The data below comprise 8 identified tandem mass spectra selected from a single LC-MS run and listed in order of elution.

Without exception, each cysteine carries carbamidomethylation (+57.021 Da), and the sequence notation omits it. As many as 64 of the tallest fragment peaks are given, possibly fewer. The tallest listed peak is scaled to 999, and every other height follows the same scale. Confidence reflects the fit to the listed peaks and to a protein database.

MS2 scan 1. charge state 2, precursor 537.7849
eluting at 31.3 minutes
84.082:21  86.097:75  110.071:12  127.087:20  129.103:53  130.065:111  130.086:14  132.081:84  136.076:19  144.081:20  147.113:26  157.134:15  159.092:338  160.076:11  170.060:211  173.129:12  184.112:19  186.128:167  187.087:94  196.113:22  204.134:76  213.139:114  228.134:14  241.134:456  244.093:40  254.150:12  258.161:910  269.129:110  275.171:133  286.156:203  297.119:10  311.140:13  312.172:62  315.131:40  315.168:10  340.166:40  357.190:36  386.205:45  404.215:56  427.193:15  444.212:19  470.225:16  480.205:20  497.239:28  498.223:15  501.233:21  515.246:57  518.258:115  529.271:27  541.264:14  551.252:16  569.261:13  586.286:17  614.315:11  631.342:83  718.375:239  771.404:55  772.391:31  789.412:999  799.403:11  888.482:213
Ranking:
* WVASLNEAGK (0.99)
Error: +4.4 ppm
Backbone bonds with an ion: 9 of 9
Measured neutral mass: 1073.555 Da
Identified fragments:
84.082:21[Imm-K-NH3]  86.097:75[Imm-L/I]  110.071:12[none]  127.087:20[none]  129.103:53[y1-H2O]  130.065:111[none]  130.086:14[y1-NH3]  132.081:84[none]  136.076:19[none]  144.081:20[none]  147.113:26[y1]  157.134:15[none]  159.092:338[Imm-W]  160.076:11[none]  170.060:211[none]  173.129:12[none]  184.112:19[none]  186.128:167[none]  187.087:94[none]  196.113:22[none]  204.134:76[y2]  213.139:114[none]  228.134:14[int. LN]  241.134:456[none]  244.093:40[int. NE]  254.150:12[none]  258.161:910[a2]  269.129:110[none]  275.171:133[y3]  286.156:203[b2]  297.119:10[int. NEA-H2O]  311.140:13[none]  312.172:62[none]  315.131:40[int. NEA]  315.168:10[int. SLN]  340.166:40[none]  357.190:36[b3]  386.205:45[y4-H2O]  404.215:56[y4]  427.193:15[none]  444.212:19[int. SLNE]  470.225:16[none]  480.205:20[none]  497.239:28[none]  498.223:15[none]  501.233:21[y5-NH3]  515.246:57[none]  518.258:115[y5]  529.271:27[precursor-NH3 2+]  541.264:14[none]  551.252:16[none]  569.261:13[none]  586.286:17[none]  614.315:11[y6-NH3]  631.342:83[y6]  718.375:239[y7]  771.404:55[y8-H2O]  772.391:31[y8-NH3]  789.412:999[y8]  799.403:11[none]  888.482:213[y9]

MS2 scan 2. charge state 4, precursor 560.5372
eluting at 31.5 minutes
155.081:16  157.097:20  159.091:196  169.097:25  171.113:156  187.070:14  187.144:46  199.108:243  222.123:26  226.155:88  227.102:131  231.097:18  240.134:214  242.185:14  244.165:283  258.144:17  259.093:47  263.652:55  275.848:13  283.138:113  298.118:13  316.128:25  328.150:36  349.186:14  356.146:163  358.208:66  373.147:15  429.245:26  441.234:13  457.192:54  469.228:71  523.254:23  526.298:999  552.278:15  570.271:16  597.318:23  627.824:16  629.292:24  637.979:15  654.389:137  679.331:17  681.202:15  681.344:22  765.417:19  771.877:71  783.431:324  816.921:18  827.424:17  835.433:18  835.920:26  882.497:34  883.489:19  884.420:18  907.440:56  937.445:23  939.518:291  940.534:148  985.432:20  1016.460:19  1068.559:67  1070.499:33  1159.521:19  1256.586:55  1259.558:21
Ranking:
* TPEELKGTEWEGVEKPANPK (0.99)
Error: +1.3 ppm
Backbone bonds with an ion: 14 of 19
Measured neutral mass: 2238.120 Da
Identified fragments:
155.081:16[none]  157.097:20[int. GV]  159.091:196[Imm-W]  169.097:25[int. PA]  171.113:156[a2]  187.070:14[int. EG]  187.144:46[none]  199.108:243[b2]  222.123:26[none]  226.155:88[y2-H2O]  227.102:131[int. PE]  231.097:18[int. TE]  240.134:214[int. EK-H2O]  242.185:14[int. LK]  244.165:283[y2]  258.144:17[int. EK]  259.093:47[int. EE]  263.652:55[y5 2+]  275.848:13[none]  283.138:113[int. PAN]  298.118:13[int. EW-H2O]  316.128:25[int. EW]  328.150:36[b3]  349.186:14[none]  356.146:163[int. PEE]  358.208:66[y3]  373.147:15[int. WEG]  429.245:26[y4]  441.234:13[none]  457.192:54[b4]  469.228:71[int. PEEL]  523.254:23[none]  526.298:999[y5]  552.278:15[none]  570.271:16[b5]  597.318:23[none]  627.824:16[y11 2+]  629.292:24[none]  637.979:15[none]  654.389:137[y6]  679.331:17[b12 2+]  681.202:15[none]  681.344:22[b6-NH3]  765.417:19[y7-H2O]  771.877:71[none]  783.431:324[y7]  816.921:18[none]  827.424:17[none]  835.433:18[y15 2+]  835.920:26[none]  882.497:34[y8]  883.489:19[none]  884.420:18[none]  907.440:56[none]  937.445:23[none]  939.518:291[y9]  940.534:148[none]  985.432:20[none]  1016.460:19[none]  1068.559:67[y10]  1070.499:33[none]  1159.521:19[none]  1256.586:55[none]  1259.558:21[none]

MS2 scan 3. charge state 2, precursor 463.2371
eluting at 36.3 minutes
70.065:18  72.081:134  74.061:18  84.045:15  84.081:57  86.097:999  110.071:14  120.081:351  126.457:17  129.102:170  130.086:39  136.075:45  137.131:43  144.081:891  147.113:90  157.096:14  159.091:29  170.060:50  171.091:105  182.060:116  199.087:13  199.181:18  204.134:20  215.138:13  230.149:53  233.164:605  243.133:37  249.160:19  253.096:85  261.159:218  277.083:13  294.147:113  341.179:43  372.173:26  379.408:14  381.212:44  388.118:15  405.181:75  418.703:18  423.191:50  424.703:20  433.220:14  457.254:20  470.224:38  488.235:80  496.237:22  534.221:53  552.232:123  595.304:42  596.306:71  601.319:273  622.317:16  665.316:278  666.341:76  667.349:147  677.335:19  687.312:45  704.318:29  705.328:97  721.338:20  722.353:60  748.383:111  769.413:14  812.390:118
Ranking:
* IFIEEM(+15.99)K (0.99)
Error: -3.2 ppm
Backbone bonds with an ion: 6 of 6
Measured neutral mass: 924.460 Da
Identified fragments:
70.065:18[none]  72.081:134[none]  74.061:18[none]  84.045:15[Imm-E-H2O]  84.081:57[Imm-K-NH3]  86.097:999[Imm-L/I]  110.071:14[none]  120.081:351[Imm-F]  126.457:17[none]  129.102:170[y1-H2O]  130.086:39[y1-NH3]  136.075:45[none]  137.131:43[none]  144.081:891[none]  147.113:90[y1]  157.096:14[none]  159.091:29[none]  170.060:50[none]  171.091:105[none]  182.060:116[none]  199.087:13[none]  199.181:18[none]  204.134:20[none]  215.138:13[int. IE-CO]  230.149:53[y2-CH4SO]  233.164:605[a2]  243.133:37[int. IE]  249.160:19[none]  253.096:85[none]  261.159:218[b2]  277.083:13[int. EM(+15.99)]  294.147:113[y2]  341.179:43[none]  372.173:26[int. IEE]  379.408:14[none]  381.212:44[none]  388.118:15[none]  405.181:75[y3-H2O]  418.703:18[none]  423.191:50[y3]  424.703:20[none]  433.220:14[none]  457.254:20[none]  470.224:38[none]  488.235:80[y4-CH4SO]  496.237:22[none]  534.221:53[y4-H2O]  552.232:123[y4]  595.304:42[none]  596.306:71[none]  601.319:273[y5-CH4SO]  622.317:16[none]  665.316:278[y5]  666.341:76[none]  667.349:147[none]  677.335:19[none]  687.312:45[none]  704.318:29[none]  705.328:97[none]  721.338:20[none]  722.353:60[none]  748.383:111[y6-CH4SO]  769.413:14[none]  812.390:118[y6]

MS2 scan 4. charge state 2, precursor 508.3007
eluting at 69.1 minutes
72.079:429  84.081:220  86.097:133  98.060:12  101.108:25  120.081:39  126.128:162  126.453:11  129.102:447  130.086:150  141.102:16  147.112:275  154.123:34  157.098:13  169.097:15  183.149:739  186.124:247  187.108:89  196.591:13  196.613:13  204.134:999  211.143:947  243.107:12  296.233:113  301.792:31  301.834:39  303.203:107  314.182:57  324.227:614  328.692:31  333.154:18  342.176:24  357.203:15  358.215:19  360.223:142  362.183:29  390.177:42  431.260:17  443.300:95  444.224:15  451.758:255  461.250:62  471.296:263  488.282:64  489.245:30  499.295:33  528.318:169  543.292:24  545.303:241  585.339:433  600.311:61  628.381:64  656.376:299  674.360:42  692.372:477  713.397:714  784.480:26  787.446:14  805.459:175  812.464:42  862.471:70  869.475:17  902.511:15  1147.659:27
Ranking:
* KGM(+15.99)VLAVPGK (0.98)
Error: -2.7 ppm
Backbone bonds with an ion: 6 of 9
Measured neutral mass: 1014.587 Da
Identified fragments:
72.079:429[Imm-V]  84.081:220[Imm-K-NH3]  86.097:133[Imm-L/I]  98.060:12[none]  101.108:25[a1]  120.081:39[none]  126.128:162[none]  126.453:11[none]  129.102:447[y1-H2O]  130.086:150[y1-NH3]  141.102:16[none]  147.112:275[y1]  154.123:34[none]  157.098:13[none]  169.097:15[b2-NH3]  183.149:739[none]  186.124:247[b2]  187.108:89[y2-NH3]  196.591:13[none]  196.613:13[none]  204.134:999[y2]  211.143:947[none]  243.107:12[none]  296.233:113[none]  301.792:31[none]  301.834:39[none]  303.203:107[none]  314.182:57[none]  324.227:614[none]  328.692:31[none]  333.154:18[b3]  342.176:24[none]  357.203:15[none]  358.215:19[b7 2+]  360.223:142[none]  362.183:29[none]  390.177:42[none]  431.260:17[none]  443.300:95[none]  444.224:15[none]  451.758:255[none]  461.250:62[none]  471.296:263[y5]  488.282:64[none]  489.245:30[none]  499.295:33[precursor-H2O 2+]  528.318:169[none]  543.292:24[none]  545.303:241[b5]  585.339:433[none]  600.311:61[none]  628.381:64[none]  656.376:299[none]  674.360:42[none]  692.372:477[none]  713.397:714[none]  784.480:26[none]  787.446:14[none]  805.459:175[none]  812.464:42[b8]  862.471:70[none]  869.475:17[b9]  902.511:15[none]  1147.659:27[none]

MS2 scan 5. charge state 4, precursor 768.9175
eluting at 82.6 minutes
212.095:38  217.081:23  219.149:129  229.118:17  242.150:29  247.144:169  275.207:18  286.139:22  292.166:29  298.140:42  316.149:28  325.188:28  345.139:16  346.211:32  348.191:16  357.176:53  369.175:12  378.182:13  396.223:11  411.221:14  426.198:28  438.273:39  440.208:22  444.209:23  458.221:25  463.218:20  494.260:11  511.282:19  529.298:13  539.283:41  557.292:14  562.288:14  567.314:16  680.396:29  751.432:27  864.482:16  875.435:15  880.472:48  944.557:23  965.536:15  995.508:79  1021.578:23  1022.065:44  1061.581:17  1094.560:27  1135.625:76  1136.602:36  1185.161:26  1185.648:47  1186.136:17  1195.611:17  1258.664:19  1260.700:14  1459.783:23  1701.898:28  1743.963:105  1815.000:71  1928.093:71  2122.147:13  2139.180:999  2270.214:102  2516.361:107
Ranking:
* AGIDTVFVMPNLAPRPVVTVDEALEYKK (0.99)
Error: +1.4 ppm
Backbone bonds with an ion: 20 of 27
Measured neutral mass: 3071.641 Da
Identified fragments:
212.095:38[none]  217.081:23[int. DT]  219.149:129[int. VF-CO]  229.118:17[int. ID]  242.150:29[b3]  247.144:169[int. VF]  275.207:18[y2]  286.139:22[int. GID]  292.166:29[int. YK]  298.140:42[int. DTV-H2O]  316.149:28[int. DTV]  325.188:28[int. PNL]  345.139:16[none]  346.211:32[int. VFV]  348.191:16[int. TVF]  357.176:53[b4]  369.175:12[none]  378.182:13[int. FVM]  396.223:11[int. PNLA]  411.221:14[none]  426.198:28[none]  438.273:39[y3]  440.208:22[b5-H2O]  444.209:23[none]  458.221:25[b5]  463.218:20[int. DTVF]  494.260:11[none]  511.282:19[none]  529.298:13[a6]  539.283:41[b6-H2O]  557.292:14[b6]  562.288:14[none]  567.314:16[y4]  680.396:29[y5]  751.432:27[y6]  864.482:16[none]  875.435:15[none]  880.472:48[y7]  944.557:23[none]  965.536:15[none]  995.508:79[y8]  1021.578:23[y18 2+]  1022.065:44[none]  1061.581:17[y19-NH3 2+]  1094.560:27[y9]  1135.625:76[y20 2+]  1136.602:36[none]  1185.161:26[y21 2+]  1185.648:47[none]  1186.136:17[none]  1195.611:17[y10]  1258.664:19[b12]  1260.700:14[none]  1459.783:23[none]  1701.898:28[none]  1743.963:105[y15]  1815.000:71[y16]  1928.093:71[y17]  2122.147:13[y19-NH3]  2139.180:999[y19]  2270.214:102[y20]  2516.361:107[y22]

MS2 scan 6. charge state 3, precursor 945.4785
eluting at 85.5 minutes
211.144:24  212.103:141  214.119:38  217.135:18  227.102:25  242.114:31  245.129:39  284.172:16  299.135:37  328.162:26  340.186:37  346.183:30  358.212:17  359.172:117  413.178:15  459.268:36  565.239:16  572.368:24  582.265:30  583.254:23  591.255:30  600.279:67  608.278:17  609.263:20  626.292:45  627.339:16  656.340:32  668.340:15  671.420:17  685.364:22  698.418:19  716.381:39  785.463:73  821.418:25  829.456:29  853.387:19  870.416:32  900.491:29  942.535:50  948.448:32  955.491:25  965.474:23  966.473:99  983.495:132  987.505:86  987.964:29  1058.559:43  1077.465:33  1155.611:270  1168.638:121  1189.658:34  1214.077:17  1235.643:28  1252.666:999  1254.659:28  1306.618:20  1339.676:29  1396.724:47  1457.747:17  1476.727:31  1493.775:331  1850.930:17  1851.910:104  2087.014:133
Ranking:
* VNNPSNPFIPNFPGSPPASDNVLLNGR (0.99)
Error: -0.4 ppm
Backbone bonds with an ion: 15 of 26
Measured neutral mass: 2833.414 Da
Identified fragments:
211.144:24[int. IP]  212.103:141[int. NP]  214.119:38[b2]  217.135:18[int. PF-CO]  227.102:25[none]  242.114:31[int. PGS]  245.129:39[int. PF]  284.172:16[none]  299.135:37[int. NPS]  328.162:26[b3]  340.186:37[none]  346.183:30[y3]  358.212:17[int. PFI]  359.172:117[int. NPF]  413.178:15[int. NNPS]  459.268:36[y4]  565.239:16[none]  572.368:24[none]  582.265:30[none]  583.254:23[none]  591.255:30[none]  600.279:67[int. PNFPGS]  608.278:17[b6-H2O]  609.263:20[b6-NH3]  626.292:45[b6]  627.339:16[none]  656.340:32[int. PSNPFI]  668.340:15[none]  671.420:17[y6]  685.364:22[none]  698.418:19[none]  716.381:39[int. PFIPNF]  785.463:73[y7]  821.418:25[none]  829.456:29[none]  853.387:19[b8-NH3]  870.416:32[b8]  900.491:29[y8]  942.535:50[none]  948.448:32[none]  955.491:25[none]  965.474:23[none]  966.473:99[b9-NH3]  983.495:132[b9]  987.505:86[none]  987.964:29[none]  1058.559:43[y10]  1077.465:33[none]  1155.611:270[y11]  1168.638:121[none]  1189.658:34[none]  1214.077:17[none]  1235.643:28[y12-NH3]  1252.666:999[y12]  1254.659:28[none]  1306.618:20[none]  1339.676:29[none]  1396.724:47[y14]  1457.747:17[none]  1476.727:31[none]  1493.775:331[y15]  1850.930:17[none]  1851.910:104[none]  2087.014:133[none]

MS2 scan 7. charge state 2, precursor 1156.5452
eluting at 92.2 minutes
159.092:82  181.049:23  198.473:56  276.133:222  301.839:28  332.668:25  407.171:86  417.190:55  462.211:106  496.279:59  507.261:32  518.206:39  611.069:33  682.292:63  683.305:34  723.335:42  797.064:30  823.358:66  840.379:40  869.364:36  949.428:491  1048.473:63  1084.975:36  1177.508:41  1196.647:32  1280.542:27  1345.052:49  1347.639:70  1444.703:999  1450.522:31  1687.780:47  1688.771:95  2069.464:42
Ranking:
* FQWYGWPGLEVPESEAASMK (0.90)
Error: +6.0 ppm
Backbone bonds with an ion: 9 of 19
Measured neutral mass: 2311.076 Da
Identified fragments:
159.092:82[Imm-W]  181.049:23[none]  198.473:56[none]  276.133:222[b2]  301.839:28[none]  332.668:25[none]  407.171:86[int. WYG]  417.190:55[none]  462.211:106[b3]  496.279:59[none]  507.261:32[y5]  518.206:39[none]  611.069:33[none]  682.292:63[b5]  683.305:34[none]  723.335:42[y7]  797.064:30[none]  823.358:66[none]  840.379:40[none]  869.364:36[none]  949.428:491[y9]  1048.473:63[none]  1084.975:36[none]  1177.508:41[none]  1196.647:32[none]  1280.542:27[none]  1345.052:49[none]  1347.639:70[y13]  1444.703:999[y14]  1450.522:31[none]  1687.780:47[y16]  1688.771:95[y16 13C]  2069.464:42[none]

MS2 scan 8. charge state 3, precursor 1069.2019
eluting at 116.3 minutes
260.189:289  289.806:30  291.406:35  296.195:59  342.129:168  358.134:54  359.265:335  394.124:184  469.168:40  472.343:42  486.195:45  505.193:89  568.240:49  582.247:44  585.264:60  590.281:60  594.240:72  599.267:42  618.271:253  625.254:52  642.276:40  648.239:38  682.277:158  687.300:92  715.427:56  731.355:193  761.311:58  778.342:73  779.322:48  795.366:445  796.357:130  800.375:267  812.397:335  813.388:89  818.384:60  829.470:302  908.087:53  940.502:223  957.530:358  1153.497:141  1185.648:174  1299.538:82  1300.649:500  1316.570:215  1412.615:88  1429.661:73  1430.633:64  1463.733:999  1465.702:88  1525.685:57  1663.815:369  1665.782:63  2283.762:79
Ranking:
* GINDNANLPDEYLISIYDDIQNNEIVLK (0.90)
Error: +0.4 ppm
Backbone bonds with an ion: 13 of 27
Measured neutral mass: 3204.584 Da
Identified fragments:
260.189:289[none]  289.806:30[none]  291.406:35[none]  296.195:59[none]  342.129:168[int. PDE]  358.134:54[int. NNE]  359.265:335[y3]  394.124:184[int. YDD]  469.168:40[none]  472.343:42[y4]  486.195:45[int. QNNE]  505.193:89[int. PDEY]  568.240:49[b6-NH3]  582.247:44[none]  585.264:60[b6]  590.281:60[none]  594.240:72[none]  599.267:42[none]  618.271:253[int. PDEYL]  625.254:52[none]  642.276:40[none]  648.239:38[none]  682.277:158[b7-NH3]  687.300:92[none]  715.427:56[y6]  731.355:193[int. PDEYLI]  761.311:58[none]  778.342:73[none]  779.322:48[none]  795.366:445[b8-NH3]  796.357:130[none]  800.375:267[none]  812.397:335[b8]  813.388:89[none]  818.384:60[none]  829.470:302[y7]  908.087:53[none]  940.502:223[y8-NH3]  957.530:358[y8]  1153.497:141[b11]  1185.648:174[y10]  1299.538:82[b12-NH3]  1300.649:500[y11]  1316.570:215[b12]  1412.615:88[b13-NH3]  1429.661:73[b13]  1430.633:64[none]  1463.733:999[y12]  1465.702:88[none]  1525.685:57[none]  1663.815:369[none]  1665.782:63[none]  2283.762:79[none]

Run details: Species sampled: Sordaria macrospora. Sample details: strain: R19027 (wild type); genotype: wild type; genome: PRJNA391581; material: mycelium; time: 7 days; medium: BMM liquid medium; method: trypsin digestion, pH 8. Enzymatic digestion was performed using trypsin.